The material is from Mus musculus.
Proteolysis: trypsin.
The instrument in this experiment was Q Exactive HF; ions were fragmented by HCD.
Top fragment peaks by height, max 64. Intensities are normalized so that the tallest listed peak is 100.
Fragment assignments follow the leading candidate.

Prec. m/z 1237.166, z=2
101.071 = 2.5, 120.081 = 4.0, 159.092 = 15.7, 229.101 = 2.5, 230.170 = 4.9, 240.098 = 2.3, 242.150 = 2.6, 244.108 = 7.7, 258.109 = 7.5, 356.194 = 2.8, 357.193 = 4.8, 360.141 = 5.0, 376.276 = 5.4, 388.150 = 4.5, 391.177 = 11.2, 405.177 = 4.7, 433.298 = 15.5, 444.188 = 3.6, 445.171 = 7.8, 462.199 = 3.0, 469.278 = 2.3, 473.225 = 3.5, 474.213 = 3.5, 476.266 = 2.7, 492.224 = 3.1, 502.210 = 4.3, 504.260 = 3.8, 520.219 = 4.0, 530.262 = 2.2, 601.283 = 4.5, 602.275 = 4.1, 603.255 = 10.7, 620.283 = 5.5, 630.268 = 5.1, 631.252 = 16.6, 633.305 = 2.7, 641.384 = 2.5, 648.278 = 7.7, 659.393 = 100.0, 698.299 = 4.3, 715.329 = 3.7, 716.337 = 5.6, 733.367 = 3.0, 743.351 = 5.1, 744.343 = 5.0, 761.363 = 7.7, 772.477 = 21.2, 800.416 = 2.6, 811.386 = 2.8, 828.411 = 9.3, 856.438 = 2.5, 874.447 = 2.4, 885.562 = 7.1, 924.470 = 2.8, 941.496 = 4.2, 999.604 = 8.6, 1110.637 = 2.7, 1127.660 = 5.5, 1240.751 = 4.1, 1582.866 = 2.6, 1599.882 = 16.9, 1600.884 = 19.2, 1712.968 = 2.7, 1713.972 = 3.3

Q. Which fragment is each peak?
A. 101.071 a1; 120.081 immonium F; 159.092 immonium W; 229.101 internal PM; 230.170 intact tag; 240.098 b2-18; 242.150 internal LQ; 244.108 internal GW; 258.109 b2; 356.194 internal LQN; 357.193 internal GWI; 360.141 internal PMM; 376.276 y1; 388.150 b3-17; 391.177 internal FGW; 405.177 b3; 433.298 y2; 444.188 b4-18; 445.171 b4-17; 462.199 b4; 469.278 internal LQNL; 473.225 internal IPMM; 504.260 internal FGWI; 520.219 internal EFGW; 601.283 internal PMMLQ; 620.283 a5; 630.268 b5-18; 631.252 b5-17; 641.384 y4-18; 648.278 b5; 659.393 y4; 715.329 internal PMMLQN; 733.367 a6; 743.351 b6-18; 744.343 b6-17; 761.363 b6; 772.477 y5; 856.438 b7-18; 874.447 b7; 885.562 y6; 999.604 y7; 1110.637 y8-17; 1127.660 y8; 1240.751 y9; 1582.866 y12-17; 1599.882 y12; 1600.884 y12 isotope; 1712.968 y13; 1713.972 y13 isotope

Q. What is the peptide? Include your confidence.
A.
1) QEFGWIIPMMLQNLLPEGK(tmt) (99%)